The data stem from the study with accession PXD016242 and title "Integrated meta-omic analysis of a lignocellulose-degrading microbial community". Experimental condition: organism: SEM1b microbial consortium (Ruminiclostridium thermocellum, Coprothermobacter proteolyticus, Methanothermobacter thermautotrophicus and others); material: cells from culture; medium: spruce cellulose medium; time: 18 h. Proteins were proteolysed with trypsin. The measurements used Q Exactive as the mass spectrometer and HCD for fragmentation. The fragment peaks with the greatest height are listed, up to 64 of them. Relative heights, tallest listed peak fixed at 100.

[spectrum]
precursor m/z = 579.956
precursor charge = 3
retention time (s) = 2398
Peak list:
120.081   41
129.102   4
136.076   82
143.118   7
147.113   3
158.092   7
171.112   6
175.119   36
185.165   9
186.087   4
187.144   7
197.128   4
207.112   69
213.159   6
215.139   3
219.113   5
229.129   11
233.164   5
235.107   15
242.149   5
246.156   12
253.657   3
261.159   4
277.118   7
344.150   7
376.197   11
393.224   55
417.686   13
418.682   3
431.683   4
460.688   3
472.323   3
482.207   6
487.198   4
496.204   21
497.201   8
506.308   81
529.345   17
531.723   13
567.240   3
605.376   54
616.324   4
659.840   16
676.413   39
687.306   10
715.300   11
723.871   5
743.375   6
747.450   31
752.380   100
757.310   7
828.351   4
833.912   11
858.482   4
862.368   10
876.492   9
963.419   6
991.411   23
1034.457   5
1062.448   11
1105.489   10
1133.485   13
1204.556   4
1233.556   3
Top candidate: unknown
Precursor neutral mass: 1736.846 Da